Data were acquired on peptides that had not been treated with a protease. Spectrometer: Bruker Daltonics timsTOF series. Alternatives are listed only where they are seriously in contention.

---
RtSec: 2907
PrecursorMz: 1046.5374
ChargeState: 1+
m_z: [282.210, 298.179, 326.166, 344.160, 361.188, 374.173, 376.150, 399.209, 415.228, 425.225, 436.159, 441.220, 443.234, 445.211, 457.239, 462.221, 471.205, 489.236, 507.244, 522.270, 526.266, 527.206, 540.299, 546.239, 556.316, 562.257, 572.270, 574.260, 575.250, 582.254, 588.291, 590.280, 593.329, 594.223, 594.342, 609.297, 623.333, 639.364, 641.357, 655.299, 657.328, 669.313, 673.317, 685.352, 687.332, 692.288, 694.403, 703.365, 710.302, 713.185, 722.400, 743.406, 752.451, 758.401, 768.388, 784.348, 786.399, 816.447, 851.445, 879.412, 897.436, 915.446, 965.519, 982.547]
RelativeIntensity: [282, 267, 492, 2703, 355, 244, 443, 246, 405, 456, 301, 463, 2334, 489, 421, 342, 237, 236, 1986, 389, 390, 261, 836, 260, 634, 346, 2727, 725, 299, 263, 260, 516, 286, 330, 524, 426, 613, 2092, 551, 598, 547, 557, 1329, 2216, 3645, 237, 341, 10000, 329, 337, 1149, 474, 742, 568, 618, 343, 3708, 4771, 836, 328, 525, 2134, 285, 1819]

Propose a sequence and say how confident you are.
TELPVM[Oxidation]VEL
Assignment confidence: confident, 99%
Not ruled out: none

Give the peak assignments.
703.365: y6, 816.447: y7, 786.399: b7, 687.332: b6, 572.270: PVM[Oxidation]VE internal, 344.160: PVM[Oxidation] internal, 443.234: PVM[Oxidation]V internal, 685.352: y6-H2O, 915.446: b8, 639.364: y6-CH4SO, 507.244: y4, 982.547: parent-CH4SO, 722.400: b7-CH4SO, 851.445: b8-CH4SO, 540.299: b5, 752.451: y7-CH4SO, 768.388: b7-H2O, 623.333: b6-CH4SO, 758.401: a7, 897.436: b8-H2O, 376.150: M[Oxidation]VE internal, 457.239: LPVM[Oxidation] internal, 489.236: y4-H2O

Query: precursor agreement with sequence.
That is an error of -6.1 ppm, since the calculated m/z is 1046.5438.

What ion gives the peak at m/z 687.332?
m/z 687.332 represents b6, namely the first 6 residues (TELPVM), charge 1+.